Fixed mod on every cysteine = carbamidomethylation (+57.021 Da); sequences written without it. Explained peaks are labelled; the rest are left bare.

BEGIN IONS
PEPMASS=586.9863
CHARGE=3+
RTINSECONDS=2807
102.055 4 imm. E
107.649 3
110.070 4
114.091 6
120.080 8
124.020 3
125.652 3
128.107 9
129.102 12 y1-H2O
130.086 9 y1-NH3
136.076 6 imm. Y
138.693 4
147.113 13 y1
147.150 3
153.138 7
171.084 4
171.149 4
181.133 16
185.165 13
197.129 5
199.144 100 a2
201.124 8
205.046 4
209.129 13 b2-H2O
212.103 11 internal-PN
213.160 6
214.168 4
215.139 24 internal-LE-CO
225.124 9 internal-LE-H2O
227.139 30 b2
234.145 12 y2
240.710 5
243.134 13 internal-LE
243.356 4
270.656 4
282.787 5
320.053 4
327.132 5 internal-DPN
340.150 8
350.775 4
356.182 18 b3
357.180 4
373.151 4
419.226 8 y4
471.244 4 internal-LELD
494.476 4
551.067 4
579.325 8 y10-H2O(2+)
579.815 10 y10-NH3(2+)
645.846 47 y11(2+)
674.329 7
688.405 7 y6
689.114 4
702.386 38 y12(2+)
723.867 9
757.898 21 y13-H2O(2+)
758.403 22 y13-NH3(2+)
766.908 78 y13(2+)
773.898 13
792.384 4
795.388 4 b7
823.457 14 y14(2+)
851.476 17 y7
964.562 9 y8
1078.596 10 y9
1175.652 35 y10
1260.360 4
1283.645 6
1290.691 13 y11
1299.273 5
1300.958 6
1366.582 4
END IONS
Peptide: (ac)-ALELDPNLYRIGQSK
How sure: very high, 99%
Modified residues: acetylation on the N-terminus
Elemental formula: C78H127N21O25
Calculated monoisotopic mass: 1757.9312 Da
Matched intensity: 74%
Cleavages seen: 12 of 14
Measured neutral mass: 1757.937 Da
Residues whose order the peaks leave open: R10-I11, G12-Q13

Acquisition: Material from Homo sapiens was analysed. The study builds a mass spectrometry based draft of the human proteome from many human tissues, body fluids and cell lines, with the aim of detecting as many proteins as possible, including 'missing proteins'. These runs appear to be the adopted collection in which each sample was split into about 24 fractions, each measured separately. Proteins were cut into peptides with trypsin. Fragmentation was done with HCD.